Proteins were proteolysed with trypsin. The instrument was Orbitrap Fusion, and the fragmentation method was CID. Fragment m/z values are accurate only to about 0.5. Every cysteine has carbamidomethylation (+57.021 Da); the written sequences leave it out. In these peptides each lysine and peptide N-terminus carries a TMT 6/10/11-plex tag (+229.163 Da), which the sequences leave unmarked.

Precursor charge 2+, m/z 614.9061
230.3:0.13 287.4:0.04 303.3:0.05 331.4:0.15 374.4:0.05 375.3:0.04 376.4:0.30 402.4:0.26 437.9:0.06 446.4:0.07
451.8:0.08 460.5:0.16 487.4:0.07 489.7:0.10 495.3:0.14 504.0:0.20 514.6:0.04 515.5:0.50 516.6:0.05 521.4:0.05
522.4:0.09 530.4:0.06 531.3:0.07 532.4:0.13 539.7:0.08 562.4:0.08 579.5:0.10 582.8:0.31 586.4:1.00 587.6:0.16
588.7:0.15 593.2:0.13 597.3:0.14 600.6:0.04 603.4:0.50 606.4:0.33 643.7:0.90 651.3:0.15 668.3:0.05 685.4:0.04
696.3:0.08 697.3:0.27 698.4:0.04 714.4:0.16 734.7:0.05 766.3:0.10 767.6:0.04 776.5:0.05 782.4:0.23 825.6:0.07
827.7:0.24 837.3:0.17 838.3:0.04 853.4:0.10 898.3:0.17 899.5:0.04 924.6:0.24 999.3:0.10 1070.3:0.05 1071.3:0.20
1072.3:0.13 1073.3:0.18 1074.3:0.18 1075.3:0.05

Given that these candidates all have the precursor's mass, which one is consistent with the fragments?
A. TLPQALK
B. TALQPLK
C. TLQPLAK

It's B: TALQPLK.

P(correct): 0.99
Peak assignments: 586.4: y3, 643.7: b4, 515.5: b3, 606.4: parent-H2O^2+, 376.4: y1, 402.4: b2, 827.7: y5, 587.6: y3 isotope, 714.4: y4, 331.4: b1, 489.7: y2, 487.4: a3, 825.6: a6, 374.4: a2, 516.6: b3 isotope, 303.3: a1